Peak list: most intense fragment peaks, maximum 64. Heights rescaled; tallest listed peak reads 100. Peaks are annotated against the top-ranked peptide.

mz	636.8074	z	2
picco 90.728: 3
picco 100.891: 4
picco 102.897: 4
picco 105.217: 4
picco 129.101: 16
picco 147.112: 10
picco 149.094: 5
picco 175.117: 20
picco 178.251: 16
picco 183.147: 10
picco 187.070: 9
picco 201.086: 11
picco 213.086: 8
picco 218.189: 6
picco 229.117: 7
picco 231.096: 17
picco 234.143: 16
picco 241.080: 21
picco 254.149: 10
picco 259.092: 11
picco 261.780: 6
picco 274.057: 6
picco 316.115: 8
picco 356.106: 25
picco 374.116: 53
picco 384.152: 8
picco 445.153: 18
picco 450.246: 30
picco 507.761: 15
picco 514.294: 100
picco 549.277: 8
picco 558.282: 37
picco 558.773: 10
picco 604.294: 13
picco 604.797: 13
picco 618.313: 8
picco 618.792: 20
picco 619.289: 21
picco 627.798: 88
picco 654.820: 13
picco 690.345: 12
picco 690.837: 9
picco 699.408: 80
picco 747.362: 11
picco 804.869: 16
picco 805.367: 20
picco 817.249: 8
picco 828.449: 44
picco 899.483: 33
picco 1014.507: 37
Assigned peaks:
mz,ion
514.294,y4
627.798,precursor-H2O^2+
699.408,y6
374.116,b3
828.449,y7
558.282,y10^2+
1014.507,y9
899.483,y8
450.246,y8^2+
356.106,b3-H2O
241.080,b2-H2O
175.117,y1
445.153,b4
231.096,a2
507.761,y9^2+
259.092,b2
201.086,internal AE
187.070,internal DA
549.277,y10-H2O^2+
Proposed peptides: {"(+42.01)-DTDAEGKPLER": "85%"}
Calculated monoisotopic mass: 1271.5994 Da
Error: +0.7 ppm
Matched intensity: 67%
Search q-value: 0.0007
Precursor neutral mass: 1271.600 Da
Order not shown by the fragments: G6-K7, P8-E10

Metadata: Sample conditions: organism: Saccharomyces cerevisiae. The digesting enzyme was trypsin. The fragmentation method was HCD.